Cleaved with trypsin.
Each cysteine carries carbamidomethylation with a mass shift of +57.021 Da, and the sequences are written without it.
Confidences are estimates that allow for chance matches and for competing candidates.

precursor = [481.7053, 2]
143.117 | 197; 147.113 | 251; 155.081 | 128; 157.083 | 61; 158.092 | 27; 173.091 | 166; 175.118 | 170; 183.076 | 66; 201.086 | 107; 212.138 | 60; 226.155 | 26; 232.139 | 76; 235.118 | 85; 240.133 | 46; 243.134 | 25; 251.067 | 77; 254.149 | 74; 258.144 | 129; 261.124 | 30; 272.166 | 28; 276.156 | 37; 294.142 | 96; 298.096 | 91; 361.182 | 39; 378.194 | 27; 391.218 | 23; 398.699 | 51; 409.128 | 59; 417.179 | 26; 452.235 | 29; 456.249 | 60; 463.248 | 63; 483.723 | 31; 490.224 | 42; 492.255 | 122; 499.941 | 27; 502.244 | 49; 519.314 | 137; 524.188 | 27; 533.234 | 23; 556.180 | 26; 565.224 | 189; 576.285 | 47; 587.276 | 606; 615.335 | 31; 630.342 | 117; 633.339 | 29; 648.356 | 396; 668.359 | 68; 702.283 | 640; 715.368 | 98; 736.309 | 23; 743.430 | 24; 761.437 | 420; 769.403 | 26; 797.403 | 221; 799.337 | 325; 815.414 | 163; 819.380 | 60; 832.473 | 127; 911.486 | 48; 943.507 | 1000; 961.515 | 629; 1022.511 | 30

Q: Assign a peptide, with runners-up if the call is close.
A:
- YPHCEEK: confident

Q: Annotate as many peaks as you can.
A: 147.11 -> y1; 258.14 -> y2-H2O; 261.12 -> b2; 276.16 -> y2; 565.22 -> y4; 702.28 -> y5; 799.34 -> y6

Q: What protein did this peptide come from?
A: C-X-C motif chemokine 14 (CXCL14, O95715), residues 60 to 66.

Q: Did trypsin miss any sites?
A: Zero missed sites.